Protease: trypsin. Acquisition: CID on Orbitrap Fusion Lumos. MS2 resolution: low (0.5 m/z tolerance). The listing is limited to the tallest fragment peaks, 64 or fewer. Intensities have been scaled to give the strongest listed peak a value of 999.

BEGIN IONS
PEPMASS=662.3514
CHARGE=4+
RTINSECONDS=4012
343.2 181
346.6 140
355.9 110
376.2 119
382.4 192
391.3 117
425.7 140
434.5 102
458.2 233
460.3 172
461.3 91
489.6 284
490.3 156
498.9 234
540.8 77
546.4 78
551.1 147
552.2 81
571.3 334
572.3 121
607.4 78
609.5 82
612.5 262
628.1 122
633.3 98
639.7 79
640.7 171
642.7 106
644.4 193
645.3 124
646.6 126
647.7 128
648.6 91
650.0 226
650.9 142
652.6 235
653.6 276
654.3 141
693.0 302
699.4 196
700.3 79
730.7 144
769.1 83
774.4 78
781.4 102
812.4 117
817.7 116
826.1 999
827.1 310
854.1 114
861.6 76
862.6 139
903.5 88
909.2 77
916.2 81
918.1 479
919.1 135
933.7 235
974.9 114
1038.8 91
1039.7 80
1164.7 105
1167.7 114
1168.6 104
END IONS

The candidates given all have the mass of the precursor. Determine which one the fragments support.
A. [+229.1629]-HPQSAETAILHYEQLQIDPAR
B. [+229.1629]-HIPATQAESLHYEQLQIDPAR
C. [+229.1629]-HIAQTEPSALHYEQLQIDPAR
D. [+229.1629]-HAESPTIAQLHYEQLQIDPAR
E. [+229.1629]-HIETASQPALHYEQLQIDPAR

(E)
b and y ions with a match: 18 for A, 18 for B, 19 for C, 18 for D and 26 for E.

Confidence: 99%
Marked peaks:
y3	343.2
b4++	355.9
b5++	391.3
y4	458.2
b7++	498.9
y5	571.3
y5 M+1	572.3
b3	609.5
b10++	639.7
y17+++	646.6
b16+++	693.0
y6	699.4
y6 M+1	700.3
b5	781.4
y7	812.4
y14++	826.1
b13++	854.1
b14-H2O++	909.2
b14++	918.1
y16++	933.7
b15++	974.9
b16++	1038.8
b9	1164.7